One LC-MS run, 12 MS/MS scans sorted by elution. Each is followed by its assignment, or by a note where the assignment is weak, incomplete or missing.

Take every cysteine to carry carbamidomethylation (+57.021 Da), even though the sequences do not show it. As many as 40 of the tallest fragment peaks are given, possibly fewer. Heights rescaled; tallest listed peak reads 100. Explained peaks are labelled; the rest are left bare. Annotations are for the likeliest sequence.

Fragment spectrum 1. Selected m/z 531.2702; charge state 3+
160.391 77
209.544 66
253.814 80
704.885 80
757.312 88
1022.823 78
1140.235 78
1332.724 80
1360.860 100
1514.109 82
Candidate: unknown

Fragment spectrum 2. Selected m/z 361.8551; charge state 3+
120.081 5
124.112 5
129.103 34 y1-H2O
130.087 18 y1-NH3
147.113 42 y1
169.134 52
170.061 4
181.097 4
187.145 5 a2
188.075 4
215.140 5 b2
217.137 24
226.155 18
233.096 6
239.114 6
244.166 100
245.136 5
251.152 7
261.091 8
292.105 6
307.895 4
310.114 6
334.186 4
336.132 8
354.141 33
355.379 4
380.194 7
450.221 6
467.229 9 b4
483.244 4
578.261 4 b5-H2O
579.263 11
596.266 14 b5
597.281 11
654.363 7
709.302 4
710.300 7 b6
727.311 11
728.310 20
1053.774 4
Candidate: ITDHENNLK
Estimated confidence: 0.70

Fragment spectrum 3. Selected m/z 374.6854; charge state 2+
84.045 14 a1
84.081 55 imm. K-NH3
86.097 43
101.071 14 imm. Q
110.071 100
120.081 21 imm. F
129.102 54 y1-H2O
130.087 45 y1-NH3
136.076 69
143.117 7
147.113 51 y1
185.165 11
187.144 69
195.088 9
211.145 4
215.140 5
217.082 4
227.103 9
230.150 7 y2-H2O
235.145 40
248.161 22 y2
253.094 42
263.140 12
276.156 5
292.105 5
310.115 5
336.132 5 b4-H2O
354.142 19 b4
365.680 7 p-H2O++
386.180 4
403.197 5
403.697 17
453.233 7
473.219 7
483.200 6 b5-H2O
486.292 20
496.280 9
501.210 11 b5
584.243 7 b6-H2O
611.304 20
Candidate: (pyro)-QGNAFTK
Estimated confidence: 0.55
Other possibilities: DGRDGTK, probability 0.05
Another sequence also explains some of the peaks.

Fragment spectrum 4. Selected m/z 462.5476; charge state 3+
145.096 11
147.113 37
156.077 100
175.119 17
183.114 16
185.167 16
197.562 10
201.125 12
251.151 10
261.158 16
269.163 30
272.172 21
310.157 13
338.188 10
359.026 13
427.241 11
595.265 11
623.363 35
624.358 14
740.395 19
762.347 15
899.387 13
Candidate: none found

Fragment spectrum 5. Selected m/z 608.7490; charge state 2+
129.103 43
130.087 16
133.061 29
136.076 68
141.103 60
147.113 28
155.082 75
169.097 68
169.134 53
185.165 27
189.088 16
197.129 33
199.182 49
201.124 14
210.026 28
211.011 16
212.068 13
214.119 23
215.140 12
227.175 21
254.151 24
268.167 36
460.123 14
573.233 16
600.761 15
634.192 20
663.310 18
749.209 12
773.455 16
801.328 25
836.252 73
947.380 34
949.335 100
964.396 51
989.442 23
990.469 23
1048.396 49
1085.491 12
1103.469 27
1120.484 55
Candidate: not identified

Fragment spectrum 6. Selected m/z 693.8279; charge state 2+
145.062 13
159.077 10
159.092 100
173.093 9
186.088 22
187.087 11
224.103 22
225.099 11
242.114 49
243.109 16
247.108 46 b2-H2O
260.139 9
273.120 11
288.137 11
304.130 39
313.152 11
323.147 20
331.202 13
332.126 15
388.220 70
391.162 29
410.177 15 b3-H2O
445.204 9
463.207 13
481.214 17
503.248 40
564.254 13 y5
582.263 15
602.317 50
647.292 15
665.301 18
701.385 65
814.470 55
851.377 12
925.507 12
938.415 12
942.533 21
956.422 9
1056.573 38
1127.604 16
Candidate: YTYQLPGNESSK
Estimated confidence: 0.55

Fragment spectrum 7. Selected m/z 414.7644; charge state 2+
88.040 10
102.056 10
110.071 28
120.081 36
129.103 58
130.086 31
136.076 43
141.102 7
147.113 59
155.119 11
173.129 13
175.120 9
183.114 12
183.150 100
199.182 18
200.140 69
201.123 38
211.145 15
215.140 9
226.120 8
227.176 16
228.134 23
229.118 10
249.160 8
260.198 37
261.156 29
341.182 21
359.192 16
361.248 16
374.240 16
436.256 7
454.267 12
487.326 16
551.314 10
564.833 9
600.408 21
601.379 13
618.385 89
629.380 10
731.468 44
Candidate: not identified

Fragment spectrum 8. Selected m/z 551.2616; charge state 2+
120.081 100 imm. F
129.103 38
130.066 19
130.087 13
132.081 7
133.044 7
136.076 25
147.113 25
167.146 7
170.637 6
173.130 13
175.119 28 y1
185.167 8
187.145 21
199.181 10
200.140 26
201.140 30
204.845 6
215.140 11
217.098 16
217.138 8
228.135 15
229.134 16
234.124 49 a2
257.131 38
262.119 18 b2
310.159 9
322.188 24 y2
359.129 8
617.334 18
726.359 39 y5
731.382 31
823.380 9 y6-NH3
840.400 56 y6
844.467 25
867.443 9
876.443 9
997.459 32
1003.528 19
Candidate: NFNFQEFR
Estimated confidence: 0.60
Other possibilities: FNNMSGIYR, probability 0.05
Another sequence also explains some of the peaks.

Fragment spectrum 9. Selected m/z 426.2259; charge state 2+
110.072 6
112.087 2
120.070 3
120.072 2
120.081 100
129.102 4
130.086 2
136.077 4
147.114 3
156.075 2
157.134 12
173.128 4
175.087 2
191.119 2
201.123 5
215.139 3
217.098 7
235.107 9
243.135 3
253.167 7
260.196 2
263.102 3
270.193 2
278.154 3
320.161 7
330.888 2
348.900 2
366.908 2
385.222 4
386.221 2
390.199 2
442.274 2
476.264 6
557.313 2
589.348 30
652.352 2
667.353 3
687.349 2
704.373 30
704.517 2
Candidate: no confident match

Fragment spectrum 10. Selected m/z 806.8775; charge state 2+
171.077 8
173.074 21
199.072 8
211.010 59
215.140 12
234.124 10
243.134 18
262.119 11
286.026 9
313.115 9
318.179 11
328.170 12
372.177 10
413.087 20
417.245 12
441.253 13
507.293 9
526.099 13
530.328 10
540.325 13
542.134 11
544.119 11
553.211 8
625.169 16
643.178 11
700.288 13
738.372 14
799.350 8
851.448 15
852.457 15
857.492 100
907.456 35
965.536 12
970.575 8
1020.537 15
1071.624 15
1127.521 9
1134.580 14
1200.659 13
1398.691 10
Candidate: unidentified

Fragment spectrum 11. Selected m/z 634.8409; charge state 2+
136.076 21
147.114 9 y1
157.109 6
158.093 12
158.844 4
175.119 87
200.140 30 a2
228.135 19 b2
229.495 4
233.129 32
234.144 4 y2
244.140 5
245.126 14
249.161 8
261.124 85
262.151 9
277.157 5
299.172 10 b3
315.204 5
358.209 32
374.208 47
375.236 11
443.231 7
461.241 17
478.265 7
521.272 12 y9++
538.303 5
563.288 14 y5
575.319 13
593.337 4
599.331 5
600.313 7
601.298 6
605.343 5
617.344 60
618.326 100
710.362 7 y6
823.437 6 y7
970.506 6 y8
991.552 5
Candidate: NLAFLFPTMSK
Estimated confidence: 0.95
Matched intensity: 16%

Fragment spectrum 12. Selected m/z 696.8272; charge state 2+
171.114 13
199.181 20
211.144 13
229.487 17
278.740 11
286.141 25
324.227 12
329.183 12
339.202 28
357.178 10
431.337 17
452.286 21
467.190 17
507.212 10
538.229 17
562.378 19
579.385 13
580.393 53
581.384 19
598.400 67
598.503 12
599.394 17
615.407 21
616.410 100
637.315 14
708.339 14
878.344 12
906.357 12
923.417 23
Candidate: no confident match

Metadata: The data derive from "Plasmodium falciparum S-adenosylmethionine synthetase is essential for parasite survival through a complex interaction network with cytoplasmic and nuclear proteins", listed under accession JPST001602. Sample details: organism: Plasmodium falciparum; strain: NF54; extract: streptavidin pull-down of biotinylated proteins; method: nanoLC-MS/MS Orbitrap Exploris 480 DDA positive mode. The protein sample was treated with trypsin for digestion. The experiment used HCD for fragmentation.